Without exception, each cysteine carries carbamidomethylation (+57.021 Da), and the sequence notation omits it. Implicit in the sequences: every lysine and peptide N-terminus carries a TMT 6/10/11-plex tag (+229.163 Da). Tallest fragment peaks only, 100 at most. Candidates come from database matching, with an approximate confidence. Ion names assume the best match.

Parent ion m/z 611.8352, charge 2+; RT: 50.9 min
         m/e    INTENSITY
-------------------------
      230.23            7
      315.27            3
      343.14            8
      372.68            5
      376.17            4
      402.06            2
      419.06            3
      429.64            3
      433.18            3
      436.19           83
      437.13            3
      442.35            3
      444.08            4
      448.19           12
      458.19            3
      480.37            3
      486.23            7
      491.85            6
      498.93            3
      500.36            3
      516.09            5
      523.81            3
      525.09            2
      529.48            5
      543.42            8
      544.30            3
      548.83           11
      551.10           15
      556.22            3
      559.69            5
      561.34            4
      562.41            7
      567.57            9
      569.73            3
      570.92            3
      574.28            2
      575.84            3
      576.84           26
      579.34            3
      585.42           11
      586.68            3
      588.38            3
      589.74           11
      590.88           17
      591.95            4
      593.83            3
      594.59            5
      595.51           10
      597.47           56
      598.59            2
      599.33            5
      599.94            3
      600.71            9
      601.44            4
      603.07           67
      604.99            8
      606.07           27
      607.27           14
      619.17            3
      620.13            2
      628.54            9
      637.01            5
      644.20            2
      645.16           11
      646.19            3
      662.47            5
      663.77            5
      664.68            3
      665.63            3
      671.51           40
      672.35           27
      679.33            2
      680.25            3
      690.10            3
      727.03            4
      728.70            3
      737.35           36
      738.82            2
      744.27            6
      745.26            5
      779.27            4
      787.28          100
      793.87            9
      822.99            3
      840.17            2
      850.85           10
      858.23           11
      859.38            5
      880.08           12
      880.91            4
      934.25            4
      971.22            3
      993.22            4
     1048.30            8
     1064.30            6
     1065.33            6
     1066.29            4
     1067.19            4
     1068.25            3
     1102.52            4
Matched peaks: 436.19 [y(3)], 551.10 [y(4)], 680.25 [y(5)], 779.27 [y(6)], 880.08 [y(7)], 343.14 [b(1)], 444.08 [b(2)], 787.28 [b(5)], 934.25 [b(6)], 1048.30 [b(7)], 419.06 [y(3)-NH3], 603.07 [precursor-H2O²⁺], 437.13 [y(3) iso1], 880.91 [y(7) iso1]
Sequence: LTVEDFNR
Posterior probability: 0.99
Calculated mass: 1221.6556 Da
Mass error: +0.2 ppm
Backbone bonds with an ion: 7 of 7
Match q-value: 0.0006
From protein: TAF6-like RNA polymerase II p300/CBP-associated factor-associated factor 65 kDa subunit 6L (Taf6l, Q8R2K4)
Residues: 63-70
Organism: Mus musculus
Neutral mass: 1221.656 Da
Residues whose order the peaks leave open: none

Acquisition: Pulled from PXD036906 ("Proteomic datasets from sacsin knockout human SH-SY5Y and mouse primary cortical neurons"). This sample is of Mus musculus origin. Protein digestion was performed with trypsin. Dissociation method: CID. Fragment m/z values are accurate only to about 0.5.